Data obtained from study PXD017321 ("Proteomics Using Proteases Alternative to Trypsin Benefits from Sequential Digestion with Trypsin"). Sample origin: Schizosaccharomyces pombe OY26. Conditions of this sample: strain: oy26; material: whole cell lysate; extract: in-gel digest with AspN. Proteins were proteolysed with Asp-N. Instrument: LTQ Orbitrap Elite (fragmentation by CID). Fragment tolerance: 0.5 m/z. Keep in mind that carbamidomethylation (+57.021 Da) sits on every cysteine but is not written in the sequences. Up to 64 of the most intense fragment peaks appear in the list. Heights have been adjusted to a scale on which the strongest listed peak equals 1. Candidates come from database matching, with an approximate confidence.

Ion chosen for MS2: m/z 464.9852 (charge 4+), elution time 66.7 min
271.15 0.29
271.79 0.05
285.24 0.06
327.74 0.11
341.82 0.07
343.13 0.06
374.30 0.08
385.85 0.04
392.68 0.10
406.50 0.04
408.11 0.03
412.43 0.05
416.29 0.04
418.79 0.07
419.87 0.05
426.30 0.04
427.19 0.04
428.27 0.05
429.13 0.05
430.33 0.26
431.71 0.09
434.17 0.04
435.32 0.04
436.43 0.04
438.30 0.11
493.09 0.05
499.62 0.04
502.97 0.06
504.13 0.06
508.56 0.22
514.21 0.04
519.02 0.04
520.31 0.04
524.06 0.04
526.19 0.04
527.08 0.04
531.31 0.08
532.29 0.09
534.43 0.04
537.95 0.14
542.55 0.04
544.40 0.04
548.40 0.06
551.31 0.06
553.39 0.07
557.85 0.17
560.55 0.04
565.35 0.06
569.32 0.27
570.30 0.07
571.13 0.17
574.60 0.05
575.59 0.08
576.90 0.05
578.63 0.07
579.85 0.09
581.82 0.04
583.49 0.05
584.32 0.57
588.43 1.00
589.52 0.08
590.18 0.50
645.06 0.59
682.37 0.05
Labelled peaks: b(3) 343.13; y(11)^3 392.68; y(12)^3 430.33; b(4)-18 438.30; y(10)^2 508.56; y(6) 532.29; y(15)^3 557.85; b(5) 569.32; b(5) iso1 570.30; b(15)^3 571.13; y(11)^2 588.43; b(16)^3 590.18; y(12)^2 645.06; b(6) 682.37
Ranked matches:
#1 DARLLLCNMTHRGATGA 99%
Calculated monoisotopic mass: 1855.9145 Da
Precursor mass error: -1.5 ppm
Explained intensity: 51%
Bonds covered: 8 of 16
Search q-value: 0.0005
Species: Schizosaccharomyces pombe
Precursor neutral mass: 1855.912 Da